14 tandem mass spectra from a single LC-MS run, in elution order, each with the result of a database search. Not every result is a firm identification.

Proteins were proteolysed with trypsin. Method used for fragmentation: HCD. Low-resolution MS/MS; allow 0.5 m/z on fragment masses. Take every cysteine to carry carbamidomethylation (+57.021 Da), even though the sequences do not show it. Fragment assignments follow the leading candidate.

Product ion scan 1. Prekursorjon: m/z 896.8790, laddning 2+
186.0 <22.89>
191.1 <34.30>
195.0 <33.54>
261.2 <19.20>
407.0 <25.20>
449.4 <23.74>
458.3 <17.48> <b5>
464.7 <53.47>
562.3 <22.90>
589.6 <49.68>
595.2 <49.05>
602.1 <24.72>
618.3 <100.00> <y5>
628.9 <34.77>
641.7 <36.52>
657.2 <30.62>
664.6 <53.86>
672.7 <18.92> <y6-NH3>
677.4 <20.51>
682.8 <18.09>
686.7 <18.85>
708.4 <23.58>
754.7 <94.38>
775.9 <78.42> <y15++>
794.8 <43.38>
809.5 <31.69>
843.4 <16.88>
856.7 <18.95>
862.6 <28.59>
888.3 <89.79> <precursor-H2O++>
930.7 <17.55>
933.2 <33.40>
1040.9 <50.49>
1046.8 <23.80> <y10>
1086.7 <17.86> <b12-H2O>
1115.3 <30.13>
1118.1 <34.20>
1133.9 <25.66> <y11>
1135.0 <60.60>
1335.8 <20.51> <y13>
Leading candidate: NAGQSSDSQGN(deam)GAPQMSR (confidence 50%) / NAGQSSDSQ(deam)GNGAPQMSR (confidence 15%)
The site of the modification is ambiguous.

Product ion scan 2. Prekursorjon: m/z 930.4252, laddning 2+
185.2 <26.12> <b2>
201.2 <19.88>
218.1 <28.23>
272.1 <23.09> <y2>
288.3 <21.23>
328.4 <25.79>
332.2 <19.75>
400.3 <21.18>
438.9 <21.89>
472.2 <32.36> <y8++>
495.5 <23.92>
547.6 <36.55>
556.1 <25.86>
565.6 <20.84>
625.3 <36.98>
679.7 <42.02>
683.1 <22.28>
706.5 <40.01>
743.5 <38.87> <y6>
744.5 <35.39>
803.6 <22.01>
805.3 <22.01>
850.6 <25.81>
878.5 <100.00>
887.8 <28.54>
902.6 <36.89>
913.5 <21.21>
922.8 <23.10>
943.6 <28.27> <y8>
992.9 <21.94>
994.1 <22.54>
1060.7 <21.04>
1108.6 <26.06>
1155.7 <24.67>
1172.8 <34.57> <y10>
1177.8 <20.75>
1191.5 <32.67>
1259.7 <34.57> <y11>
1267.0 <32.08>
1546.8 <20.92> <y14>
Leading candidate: LAESEASNDQ(deam)APVQM(ox)PR (confidence 50%) / LAESEASNDQAPVQ(deam)M(ox)PR (confidence 30%) / LAESEASN(deam)DQAPVQM(ox)PR (confidence 10%)
The site of the modification is ambiguous.

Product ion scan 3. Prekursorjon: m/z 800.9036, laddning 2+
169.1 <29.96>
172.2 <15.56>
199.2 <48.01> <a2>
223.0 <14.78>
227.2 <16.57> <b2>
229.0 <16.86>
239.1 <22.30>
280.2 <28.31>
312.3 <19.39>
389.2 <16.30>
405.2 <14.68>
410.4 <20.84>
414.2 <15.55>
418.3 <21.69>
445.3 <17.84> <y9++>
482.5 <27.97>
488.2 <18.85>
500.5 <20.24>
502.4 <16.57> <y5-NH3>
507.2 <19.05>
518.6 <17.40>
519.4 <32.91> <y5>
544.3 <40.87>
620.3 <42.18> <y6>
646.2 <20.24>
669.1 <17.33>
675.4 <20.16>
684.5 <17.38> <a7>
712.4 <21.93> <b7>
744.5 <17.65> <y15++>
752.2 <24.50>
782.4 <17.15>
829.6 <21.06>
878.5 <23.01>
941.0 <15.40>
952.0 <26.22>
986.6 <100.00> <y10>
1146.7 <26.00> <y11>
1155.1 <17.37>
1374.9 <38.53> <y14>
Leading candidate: LIGGNCPGLVTN(deam)GEAK (confidence 30%)

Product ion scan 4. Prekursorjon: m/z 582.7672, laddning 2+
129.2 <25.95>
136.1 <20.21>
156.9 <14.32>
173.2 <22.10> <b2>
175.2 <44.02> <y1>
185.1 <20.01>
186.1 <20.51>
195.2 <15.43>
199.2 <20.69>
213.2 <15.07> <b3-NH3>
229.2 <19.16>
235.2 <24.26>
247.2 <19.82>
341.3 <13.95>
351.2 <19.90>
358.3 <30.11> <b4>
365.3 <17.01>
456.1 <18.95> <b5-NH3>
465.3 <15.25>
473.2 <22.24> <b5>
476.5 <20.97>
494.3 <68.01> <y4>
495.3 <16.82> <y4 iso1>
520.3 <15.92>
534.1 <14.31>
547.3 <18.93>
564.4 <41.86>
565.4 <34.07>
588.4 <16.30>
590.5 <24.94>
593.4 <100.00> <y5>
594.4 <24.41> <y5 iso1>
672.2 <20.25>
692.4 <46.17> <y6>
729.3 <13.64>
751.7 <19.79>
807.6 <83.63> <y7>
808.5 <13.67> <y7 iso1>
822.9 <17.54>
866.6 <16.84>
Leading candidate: N(deam)GGQDVVGFDR (confidence 95%)
Elemental formula: C48H73N15O19
Calculated mass: 1163.5207 Da
Order not fixed by the main ion series: N1-G2, G3-Q4, G8-D10

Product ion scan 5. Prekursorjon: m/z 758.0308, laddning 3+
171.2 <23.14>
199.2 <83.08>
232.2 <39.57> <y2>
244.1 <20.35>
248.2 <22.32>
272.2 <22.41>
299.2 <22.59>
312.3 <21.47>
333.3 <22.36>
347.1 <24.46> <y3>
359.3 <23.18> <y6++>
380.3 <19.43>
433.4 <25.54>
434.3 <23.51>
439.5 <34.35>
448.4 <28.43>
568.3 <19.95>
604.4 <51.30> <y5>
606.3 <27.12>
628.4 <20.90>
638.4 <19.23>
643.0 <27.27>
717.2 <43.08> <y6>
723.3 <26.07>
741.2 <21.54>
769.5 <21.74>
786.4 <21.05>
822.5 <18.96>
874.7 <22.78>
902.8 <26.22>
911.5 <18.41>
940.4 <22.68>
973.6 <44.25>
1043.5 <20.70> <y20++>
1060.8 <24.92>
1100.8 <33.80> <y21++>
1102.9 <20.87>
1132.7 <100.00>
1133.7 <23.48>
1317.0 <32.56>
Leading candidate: ADRGPEAAQAAM(ox)NAALIQEDGR isolated at M+1 (confidence 65%)

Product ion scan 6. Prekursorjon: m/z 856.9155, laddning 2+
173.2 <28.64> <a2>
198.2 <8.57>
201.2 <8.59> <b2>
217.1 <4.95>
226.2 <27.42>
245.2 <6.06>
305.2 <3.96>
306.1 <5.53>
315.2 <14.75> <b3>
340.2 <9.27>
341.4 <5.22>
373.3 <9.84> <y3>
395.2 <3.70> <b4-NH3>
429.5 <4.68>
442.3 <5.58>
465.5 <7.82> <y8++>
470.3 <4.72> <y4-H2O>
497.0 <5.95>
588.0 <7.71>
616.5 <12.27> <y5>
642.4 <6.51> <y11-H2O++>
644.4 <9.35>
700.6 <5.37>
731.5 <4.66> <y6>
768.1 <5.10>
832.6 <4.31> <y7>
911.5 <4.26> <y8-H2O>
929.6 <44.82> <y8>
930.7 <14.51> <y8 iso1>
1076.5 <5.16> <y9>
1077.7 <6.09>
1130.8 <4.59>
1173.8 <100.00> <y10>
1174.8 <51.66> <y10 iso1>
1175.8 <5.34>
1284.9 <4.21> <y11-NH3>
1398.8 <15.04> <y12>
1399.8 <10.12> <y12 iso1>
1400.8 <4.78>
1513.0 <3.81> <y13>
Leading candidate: SINPQPFPTDQDTPR (confidence 99%)
Elemental formula: C74H113N21O26
Calculated mass: 1711.8166 Da
Peptide ends: one end was not made by the enzyme
Order not fixed by the main ion series: S1-I2, P4-Q5, Q11-D12, T13-R15

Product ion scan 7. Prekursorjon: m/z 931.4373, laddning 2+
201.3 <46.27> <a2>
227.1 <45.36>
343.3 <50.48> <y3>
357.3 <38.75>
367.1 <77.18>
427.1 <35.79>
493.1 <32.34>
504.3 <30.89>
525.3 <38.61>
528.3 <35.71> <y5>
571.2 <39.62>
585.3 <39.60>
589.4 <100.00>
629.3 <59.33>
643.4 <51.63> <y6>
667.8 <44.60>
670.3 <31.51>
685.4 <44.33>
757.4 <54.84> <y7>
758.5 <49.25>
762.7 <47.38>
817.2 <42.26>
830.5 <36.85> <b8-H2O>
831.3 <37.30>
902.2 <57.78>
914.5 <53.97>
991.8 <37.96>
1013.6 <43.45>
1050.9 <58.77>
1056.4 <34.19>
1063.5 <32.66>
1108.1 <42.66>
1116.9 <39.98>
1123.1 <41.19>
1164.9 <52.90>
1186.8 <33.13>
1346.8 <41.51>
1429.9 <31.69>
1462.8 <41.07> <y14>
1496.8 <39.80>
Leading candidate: DLNGVEYGSGINN(deam)GQPAR (confidence 80%)

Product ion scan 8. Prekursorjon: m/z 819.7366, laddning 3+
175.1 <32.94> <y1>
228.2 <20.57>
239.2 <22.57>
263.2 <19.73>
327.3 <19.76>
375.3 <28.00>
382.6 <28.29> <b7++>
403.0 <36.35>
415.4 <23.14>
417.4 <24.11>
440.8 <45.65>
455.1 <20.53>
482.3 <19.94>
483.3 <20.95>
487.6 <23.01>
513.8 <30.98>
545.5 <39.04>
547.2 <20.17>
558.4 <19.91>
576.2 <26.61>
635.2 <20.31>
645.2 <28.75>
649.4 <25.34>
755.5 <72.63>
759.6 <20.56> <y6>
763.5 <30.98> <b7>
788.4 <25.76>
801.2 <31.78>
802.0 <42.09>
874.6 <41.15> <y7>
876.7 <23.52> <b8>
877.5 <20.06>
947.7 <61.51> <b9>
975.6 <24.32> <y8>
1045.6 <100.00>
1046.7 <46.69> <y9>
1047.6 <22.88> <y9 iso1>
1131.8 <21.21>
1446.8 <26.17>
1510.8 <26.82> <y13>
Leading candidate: HNINVNAIAPGYM(ox)ATN(deam)NTQQLR (confidence 70%) / HNINVNAIAPGYM(ox)ATNN(deam)TQQLR (confidence 10%) / HNINVNAIAPGYM(ox)ATNNTQQ(deam)LR (confidence 5%)
The site of the modification is ambiguous.

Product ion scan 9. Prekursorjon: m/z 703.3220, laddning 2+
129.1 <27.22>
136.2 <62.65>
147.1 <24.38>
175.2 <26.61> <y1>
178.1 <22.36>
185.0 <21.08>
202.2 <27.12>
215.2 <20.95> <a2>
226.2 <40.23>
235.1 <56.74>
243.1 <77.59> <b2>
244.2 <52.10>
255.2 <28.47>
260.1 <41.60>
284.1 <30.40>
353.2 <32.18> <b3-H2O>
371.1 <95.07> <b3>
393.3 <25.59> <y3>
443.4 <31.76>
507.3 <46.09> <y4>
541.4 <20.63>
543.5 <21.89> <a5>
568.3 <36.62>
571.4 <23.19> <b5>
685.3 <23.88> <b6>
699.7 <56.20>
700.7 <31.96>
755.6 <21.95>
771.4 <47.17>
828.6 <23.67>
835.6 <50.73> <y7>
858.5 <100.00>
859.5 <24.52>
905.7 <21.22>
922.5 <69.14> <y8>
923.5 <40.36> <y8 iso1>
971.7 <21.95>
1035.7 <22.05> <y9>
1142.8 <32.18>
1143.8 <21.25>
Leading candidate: (fo)-VDQLSNDVNAM(ox)R (confidence 80%)

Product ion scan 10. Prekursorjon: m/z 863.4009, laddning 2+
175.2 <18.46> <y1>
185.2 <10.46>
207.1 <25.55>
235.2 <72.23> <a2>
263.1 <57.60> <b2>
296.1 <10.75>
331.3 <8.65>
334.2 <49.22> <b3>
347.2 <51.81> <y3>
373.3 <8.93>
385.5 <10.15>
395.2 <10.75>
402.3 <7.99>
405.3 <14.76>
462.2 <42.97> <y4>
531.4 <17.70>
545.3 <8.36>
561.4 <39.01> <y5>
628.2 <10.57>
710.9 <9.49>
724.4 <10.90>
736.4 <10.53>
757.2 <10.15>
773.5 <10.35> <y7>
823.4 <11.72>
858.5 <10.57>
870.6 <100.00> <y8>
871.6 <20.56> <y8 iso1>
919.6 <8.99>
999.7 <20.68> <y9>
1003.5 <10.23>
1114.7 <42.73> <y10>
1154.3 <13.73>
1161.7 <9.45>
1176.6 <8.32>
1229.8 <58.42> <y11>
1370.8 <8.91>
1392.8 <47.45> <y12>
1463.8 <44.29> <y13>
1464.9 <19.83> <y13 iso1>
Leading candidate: VYAYDDEPLVVN(deam)GDR (confidence 99%)
Elemental formula: C76H112N18O28
Calculated mass: 1724.7893 Da
Order not fixed by the main ion series: V1-Y2, L9-V10, G13-D14

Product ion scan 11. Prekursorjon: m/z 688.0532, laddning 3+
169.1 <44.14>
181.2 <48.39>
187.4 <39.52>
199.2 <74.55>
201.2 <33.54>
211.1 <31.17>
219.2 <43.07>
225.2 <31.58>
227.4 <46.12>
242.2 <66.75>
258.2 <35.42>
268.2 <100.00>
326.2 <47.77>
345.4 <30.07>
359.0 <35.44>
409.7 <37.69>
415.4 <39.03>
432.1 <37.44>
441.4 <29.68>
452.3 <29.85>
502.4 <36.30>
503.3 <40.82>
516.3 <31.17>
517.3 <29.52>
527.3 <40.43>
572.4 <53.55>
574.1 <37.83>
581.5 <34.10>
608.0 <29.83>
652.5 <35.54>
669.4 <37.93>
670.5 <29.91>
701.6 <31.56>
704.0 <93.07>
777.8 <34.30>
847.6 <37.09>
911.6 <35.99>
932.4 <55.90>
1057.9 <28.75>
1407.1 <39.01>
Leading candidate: no peptide assigned

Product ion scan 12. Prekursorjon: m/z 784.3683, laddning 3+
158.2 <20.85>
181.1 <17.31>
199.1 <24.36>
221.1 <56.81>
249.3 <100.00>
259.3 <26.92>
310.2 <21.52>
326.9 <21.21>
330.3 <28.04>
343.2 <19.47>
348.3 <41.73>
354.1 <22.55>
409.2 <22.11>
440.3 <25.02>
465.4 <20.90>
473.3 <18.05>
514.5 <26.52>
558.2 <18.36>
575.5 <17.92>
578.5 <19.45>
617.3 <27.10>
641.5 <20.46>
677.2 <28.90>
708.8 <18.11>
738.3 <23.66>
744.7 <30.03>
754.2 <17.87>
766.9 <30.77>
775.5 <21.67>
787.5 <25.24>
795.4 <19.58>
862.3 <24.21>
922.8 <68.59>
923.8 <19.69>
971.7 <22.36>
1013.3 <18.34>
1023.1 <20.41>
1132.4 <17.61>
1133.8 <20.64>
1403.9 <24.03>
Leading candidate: unassigned

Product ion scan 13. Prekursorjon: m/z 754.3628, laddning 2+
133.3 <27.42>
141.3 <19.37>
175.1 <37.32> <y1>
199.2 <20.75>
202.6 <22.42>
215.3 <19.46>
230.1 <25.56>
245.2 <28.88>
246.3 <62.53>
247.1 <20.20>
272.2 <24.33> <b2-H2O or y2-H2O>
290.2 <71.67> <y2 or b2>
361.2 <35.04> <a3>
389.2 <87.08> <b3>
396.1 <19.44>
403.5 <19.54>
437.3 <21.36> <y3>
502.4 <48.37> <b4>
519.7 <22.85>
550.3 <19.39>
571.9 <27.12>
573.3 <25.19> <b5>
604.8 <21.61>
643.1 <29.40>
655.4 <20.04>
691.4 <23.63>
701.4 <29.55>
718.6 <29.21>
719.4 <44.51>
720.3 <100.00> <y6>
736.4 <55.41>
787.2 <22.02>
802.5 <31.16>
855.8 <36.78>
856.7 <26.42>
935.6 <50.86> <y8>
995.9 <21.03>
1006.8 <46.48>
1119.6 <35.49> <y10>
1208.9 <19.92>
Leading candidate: (fo)-FNVLASQPADFDR (confidence 85%)
Elemental formula: C67H98N18O22
Calculated mass: 1506.7103 Da
Order not fixed by the main ion series: F1-V3, S6-Q7, P8-D10, F11-D12

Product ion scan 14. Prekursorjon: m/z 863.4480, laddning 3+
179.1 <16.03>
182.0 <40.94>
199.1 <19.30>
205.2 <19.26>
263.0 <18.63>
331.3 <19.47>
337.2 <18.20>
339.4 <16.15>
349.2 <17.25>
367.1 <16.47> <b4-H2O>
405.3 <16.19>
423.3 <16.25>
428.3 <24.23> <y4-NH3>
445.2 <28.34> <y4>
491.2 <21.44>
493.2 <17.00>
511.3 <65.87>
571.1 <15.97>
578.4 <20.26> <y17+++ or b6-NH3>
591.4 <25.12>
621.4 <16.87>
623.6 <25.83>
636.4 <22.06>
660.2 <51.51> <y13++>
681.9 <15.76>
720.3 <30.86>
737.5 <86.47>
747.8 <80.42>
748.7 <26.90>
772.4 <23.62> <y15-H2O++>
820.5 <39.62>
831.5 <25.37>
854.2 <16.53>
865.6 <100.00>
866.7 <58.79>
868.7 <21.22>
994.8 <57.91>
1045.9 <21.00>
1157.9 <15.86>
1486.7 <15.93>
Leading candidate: LGVDPLTCVALEDSVNGMIASKAAR isolated at M+1 (confidence 30%)